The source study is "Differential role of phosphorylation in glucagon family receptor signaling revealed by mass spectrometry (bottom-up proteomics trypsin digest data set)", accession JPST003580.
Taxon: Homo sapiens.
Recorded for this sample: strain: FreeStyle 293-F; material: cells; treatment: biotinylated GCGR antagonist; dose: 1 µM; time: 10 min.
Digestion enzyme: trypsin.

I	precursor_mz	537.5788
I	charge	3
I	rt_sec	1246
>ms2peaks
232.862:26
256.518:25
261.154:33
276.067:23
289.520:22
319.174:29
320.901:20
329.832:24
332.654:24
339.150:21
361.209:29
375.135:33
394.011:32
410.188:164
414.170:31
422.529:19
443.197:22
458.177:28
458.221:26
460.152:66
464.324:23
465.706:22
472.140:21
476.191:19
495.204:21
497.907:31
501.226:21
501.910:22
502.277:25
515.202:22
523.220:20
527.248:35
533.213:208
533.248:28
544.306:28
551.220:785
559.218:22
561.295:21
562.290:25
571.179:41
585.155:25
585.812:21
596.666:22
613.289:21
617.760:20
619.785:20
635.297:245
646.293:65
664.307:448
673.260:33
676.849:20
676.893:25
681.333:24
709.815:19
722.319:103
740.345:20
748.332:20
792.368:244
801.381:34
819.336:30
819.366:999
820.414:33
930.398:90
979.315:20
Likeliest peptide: HGPDSGLQPSC(cam)DVNK (90%)
PTMs: carbamidomethylation on C11
Elemental formula: C65H103N21O25S
Theoretical neutral mass: 1609.7155 Da
Precursor error: -0.6 ppm
Cleavages seen: 5 of 14
Stretches of unproven order: H1-G6, S10-V13, N14-K15
Identified fragments:
261.154,y(2)
722.319,y(6)
819.366,y(7)
410.188,y(7)²⁺
551.220,b(6)
664.307,b(7)
332.654,b(7)²⁺
792.368,b(8)
458.221,y(4)-NH3
930.398,y(8)-NH3
465.706,y(8)-NH3²⁺
476.191,b(5)-H2O
533.213,b(6)-H2O
646.293,b(7)-H2O
276.067,C(cam)D internal
375.135,C(cam)DV internal
460.152,PSC(cam)D internal
559.218,PSC(cam)DV internal
673.260,PSC(cam)DVN internal